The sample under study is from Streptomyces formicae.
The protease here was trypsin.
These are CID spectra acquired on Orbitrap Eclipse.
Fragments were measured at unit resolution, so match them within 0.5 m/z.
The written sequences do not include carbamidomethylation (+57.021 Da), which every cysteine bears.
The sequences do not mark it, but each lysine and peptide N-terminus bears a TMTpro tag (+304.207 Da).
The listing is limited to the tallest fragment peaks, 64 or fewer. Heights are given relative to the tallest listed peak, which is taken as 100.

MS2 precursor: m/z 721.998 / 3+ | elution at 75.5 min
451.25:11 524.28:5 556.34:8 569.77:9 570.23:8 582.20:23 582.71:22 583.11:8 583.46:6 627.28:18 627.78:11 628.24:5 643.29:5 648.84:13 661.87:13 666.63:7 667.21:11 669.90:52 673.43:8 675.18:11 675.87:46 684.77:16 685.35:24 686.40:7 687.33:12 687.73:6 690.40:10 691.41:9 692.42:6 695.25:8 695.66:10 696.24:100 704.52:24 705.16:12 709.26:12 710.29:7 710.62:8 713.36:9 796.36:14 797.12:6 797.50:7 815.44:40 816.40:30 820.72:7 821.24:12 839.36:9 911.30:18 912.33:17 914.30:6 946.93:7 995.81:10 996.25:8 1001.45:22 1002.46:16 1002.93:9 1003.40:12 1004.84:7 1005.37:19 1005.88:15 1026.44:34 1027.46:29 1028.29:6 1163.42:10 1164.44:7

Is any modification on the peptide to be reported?
Nope.

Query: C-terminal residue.
The residue is arginine (R).

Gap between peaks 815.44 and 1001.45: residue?
The difference is 186.01, which corresponds to tryptophan (W), residue mass 186.08.

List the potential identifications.
FAYEWHDDSGQWYR
Assignment confidence: secure
Alternative assignments: n/a

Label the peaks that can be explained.
ion	m/z
b4	815.44
y8	1026.44
y9++	582.20
b5	1001.45
b7++	627.28
y7	911.30
b5 isotope	1002.46
b8++	684.77
y6	796.36
y5	709.26
y12++ or b11++	821.24
y10++	675.18
y9	1163.42
b6++	569.77
b3	686.40
y9 isotope	1164.44
y5 isotope	710.29
y3	524.28

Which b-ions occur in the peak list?
b3, b4, b5, b6, b7 and b8.

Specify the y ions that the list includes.
y3, y5, y6, y7, y8, y9 and y10.